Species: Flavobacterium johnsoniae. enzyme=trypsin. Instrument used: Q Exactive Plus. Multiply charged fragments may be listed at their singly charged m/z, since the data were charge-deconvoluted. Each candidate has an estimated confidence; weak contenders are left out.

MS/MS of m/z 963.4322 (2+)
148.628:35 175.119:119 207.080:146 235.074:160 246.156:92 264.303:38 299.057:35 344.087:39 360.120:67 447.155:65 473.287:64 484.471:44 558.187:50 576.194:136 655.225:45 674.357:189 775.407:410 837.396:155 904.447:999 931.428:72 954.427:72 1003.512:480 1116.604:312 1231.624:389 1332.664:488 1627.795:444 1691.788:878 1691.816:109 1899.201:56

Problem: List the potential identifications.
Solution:
1. M(ox)SPDM(ox)TDLVETSNNIAR, probability 0.99

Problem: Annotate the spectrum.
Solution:
  175.12 y1
  207.08 a2
  235.07 b2
  246.16 y2
  360.12 internal-PDM(ox)
  447.16 b4
  473.29 y4
  576.19 internal-PDM(ox)TD
  674.36 y6
  775.41 y7
  837.40 y15-H2O 2+
  904.45 y8
  931.43 precursor-CH4SO 2+
  954.43 precursor-H2O 2+
  1003.51 y9
  1116.60 y10
  1231.62 y11
  1332.66 y12
  1627.80 y15-CH4SO
  1691.79 y15